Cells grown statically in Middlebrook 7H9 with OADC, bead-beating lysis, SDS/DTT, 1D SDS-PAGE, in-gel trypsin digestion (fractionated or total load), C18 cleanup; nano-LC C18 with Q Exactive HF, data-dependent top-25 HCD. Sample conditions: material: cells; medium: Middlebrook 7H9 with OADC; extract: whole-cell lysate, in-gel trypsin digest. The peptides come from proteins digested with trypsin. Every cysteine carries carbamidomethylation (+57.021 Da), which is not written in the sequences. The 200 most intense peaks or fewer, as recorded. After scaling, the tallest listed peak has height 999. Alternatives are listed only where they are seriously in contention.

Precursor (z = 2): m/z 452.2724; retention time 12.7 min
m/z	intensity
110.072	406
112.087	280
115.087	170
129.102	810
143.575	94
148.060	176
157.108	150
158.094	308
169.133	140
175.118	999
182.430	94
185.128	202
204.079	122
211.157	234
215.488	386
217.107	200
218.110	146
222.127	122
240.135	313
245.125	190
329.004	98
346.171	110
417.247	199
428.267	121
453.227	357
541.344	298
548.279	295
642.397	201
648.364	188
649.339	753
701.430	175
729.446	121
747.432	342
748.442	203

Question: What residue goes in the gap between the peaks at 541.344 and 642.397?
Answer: The spacing comes out at 101.053. That corresponds to threonine (T), residue mass 101.048.

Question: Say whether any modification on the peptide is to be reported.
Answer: No.

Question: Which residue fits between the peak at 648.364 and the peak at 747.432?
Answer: The observed gap, 99.068, agrees with the residue mass of valine (V), 99.068.

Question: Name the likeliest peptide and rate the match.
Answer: RVTALTSR - 0.99

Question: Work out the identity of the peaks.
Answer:
| m/z | ion |
|---|---|
| 175.118 | y1+ |
| 747.432 | y7+ |
| 158.094 | y1-NH3+ |
| 541.344 | b5+ |
| 112.087 | immonium R-NH3 |
| 748.442 | y7+ iso1 |
| 642.397 | b6+ |
| 245.125 | y2-NH3+ |
| 648.364 | y6+ |
| 157.108 | y1-H2O+ |
| 346.171 | y3-NH3+ |

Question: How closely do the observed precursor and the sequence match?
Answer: Calc. m/z 452.2722, error +0.5 ppm.

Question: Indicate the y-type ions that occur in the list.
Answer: y1, y6 and y7.

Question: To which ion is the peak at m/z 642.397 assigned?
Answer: That peak, m/z 642.397, is b6+: the first 6 residues (RVTALT), charge 1+.